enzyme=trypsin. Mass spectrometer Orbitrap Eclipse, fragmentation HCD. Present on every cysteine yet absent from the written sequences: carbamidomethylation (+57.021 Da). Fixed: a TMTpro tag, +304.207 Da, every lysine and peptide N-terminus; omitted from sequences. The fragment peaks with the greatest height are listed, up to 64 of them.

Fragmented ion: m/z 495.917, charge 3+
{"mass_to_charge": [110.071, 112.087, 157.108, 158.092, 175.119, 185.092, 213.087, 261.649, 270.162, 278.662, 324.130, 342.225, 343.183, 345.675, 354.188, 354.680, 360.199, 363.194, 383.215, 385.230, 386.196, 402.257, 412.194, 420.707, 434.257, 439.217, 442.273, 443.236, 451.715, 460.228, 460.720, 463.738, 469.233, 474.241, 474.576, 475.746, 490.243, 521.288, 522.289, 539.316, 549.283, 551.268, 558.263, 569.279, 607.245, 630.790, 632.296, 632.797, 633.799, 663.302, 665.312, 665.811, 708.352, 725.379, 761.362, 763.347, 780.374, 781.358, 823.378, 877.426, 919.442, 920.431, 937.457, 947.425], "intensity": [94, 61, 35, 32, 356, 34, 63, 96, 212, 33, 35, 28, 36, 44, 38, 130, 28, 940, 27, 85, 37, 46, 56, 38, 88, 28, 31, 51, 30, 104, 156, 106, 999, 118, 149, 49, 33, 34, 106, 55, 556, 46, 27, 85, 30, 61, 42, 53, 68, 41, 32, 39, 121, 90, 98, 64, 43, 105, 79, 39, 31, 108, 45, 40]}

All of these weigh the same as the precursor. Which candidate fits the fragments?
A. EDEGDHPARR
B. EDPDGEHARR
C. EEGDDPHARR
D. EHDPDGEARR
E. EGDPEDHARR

Best fit: B
Ion matches (b and y): 6 for A, 13 for B, 6 for C, 3 for D and 6 for E.

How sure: confident, 99%
Ions assigned:
175.119	y1 +R
402.257	y3 +AR
539.316	y4 +H
270.162	y4 2+
725.379	y6 +GE
363.194	y6 2+
420.707	y7 2+ +D
937.457	y8 +P
469.233	y8 2+
434.257	b1 +E
549.283	b2 +D
761.362	b4 +PD
947.425	b6 +GE
157.108	y1-H2O
158.092	y1-NH3
385.230	y3-NH3
522.289	y4-NH3
261.649	y4-NH3 2+
708.352	y6-NH3
354.188	y6-H2O 2+
354.680	y6-NH3 2+
823.378	y7-NH3
412.194	y7-NH3 2+
919.442	y8-H2O
920.431	y8-NH3
460.228	y8-H2O 2+
460.720	y8-NH3 2+
521.288	a2
490.243	precursor-NH3 3+
185.092	int. DP-CO
213.087	int. DP
324.130	int. GEH
607.245	int. PDGEHA
110.071	immonium H
112.087	immonium R-NH3